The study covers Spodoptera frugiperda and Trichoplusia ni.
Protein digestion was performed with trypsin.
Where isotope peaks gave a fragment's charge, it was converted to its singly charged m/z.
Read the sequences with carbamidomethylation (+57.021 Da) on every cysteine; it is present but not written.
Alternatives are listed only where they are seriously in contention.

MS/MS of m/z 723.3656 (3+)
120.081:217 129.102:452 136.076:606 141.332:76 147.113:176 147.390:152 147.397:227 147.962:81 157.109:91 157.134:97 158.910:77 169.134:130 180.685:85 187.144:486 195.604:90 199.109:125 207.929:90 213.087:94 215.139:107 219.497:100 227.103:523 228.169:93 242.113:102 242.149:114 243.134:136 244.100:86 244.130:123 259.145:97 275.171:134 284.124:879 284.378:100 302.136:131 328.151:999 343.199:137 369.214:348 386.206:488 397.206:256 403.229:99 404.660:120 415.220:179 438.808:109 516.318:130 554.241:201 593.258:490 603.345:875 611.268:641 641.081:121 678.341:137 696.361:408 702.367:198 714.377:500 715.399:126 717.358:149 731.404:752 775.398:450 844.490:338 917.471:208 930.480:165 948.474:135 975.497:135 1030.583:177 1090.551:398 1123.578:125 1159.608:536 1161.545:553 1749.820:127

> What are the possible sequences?
* VKDPEFTSAADYLQSLQQK (0.99)

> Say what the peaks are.
147.113 (y1 +K); 275.171 (y2 +Q); 403.229 (y3 +Q); 516.318 (y4 +L); 603.345 (y5 +S); 731.404 (y6 +Q); 844.490 (y7 +L); 228.169 (b2 +VK); 343.199 (b3 +D); 1161.545 (b11); 129.102 (y1-H2O); 386.206 (y3-NH3); 714.377 (y6-NH3); 717.358 (precursor-H2O+++); 120.081 (immonium F); 136.076 (immonium Y)